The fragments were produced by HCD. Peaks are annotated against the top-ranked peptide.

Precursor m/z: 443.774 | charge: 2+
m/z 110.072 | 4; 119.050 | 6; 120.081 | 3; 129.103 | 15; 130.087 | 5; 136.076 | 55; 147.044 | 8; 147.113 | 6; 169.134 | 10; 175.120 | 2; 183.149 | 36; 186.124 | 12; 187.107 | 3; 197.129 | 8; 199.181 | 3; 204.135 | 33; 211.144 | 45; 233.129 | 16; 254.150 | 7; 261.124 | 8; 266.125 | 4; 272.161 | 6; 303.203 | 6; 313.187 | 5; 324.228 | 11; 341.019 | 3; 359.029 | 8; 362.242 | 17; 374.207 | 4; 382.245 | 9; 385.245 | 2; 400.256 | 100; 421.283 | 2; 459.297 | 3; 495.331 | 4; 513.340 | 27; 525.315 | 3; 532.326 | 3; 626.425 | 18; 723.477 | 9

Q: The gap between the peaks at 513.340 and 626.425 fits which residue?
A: The gap amounts to 113.085; the matching residue is leucine or isoleucine (L/I) at residue mass 113.084.

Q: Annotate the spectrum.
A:
  129.103 y(1)-H2O
  130.087 y(1)-NH3
  136.076 Imm-Y
  147.113 y(1)
  169.134 internal PV-CO
  183.149 internal PL-CO
  186.124 y(2)-H2O
  187.107 y(2)-NH3
  197.129 internal PV
  204.135 y(2)
  211.144 internal PL
  233.129 a(2)
  254.150 internal PVG
  261.124 b(2)
  303.203 y(3)
  324.228 internal PLI
  362.242 y(7)^2+
  374.207 b(3)
  382.245 y(4)-H2O
  400.256 y(4)
  421.283 internal PLIP
  513.340 y(5)
  626.425 y(6)
  723.477 y(7)

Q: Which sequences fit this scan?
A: YPLIPVGK
Confidence: 0.99

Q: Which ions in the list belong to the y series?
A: y1, y2, y3, y4, y5, y6 and y7.

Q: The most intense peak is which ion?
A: Identity of m/z 400.256: y(4) - the last 4 residues (PVGK), charge 1+.

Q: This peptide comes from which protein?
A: Catalase (CAT, P04040), residues 308 to 315.